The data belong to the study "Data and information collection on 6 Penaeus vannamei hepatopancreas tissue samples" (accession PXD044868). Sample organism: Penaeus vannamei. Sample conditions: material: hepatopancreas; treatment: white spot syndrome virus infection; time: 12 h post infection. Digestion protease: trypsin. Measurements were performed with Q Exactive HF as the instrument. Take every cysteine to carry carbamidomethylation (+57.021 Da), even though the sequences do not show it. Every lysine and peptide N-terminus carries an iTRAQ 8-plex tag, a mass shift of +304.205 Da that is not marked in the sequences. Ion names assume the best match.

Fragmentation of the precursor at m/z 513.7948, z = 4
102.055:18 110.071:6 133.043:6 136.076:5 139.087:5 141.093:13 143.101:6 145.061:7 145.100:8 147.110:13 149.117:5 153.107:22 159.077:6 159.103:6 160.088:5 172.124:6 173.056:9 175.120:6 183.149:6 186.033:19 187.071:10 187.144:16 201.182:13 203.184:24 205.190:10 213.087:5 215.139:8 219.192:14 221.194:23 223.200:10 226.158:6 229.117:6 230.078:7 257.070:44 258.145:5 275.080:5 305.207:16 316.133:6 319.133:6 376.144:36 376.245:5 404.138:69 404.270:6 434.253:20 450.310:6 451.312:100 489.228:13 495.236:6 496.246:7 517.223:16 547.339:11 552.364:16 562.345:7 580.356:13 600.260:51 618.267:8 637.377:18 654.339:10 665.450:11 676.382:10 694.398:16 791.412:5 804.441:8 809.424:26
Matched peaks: y1 = 451.31, y2 = 552.36, y3 = 665.45, b1 = 434.25, b2 = 547.34, b3 = 676.38, b4 = 804.44, immonium E = 102.06, immonium C(cam) = 133.04
Hits:
  EIEQVCNPIITK, probability 0.99
PTMs: only the fixed ones; Calculated monoisotopic mass: 2051.1546 Da; Matched intensity: 22%; Bonds covered: 7 of 11; Precursor neutral mass: 2051.150 Da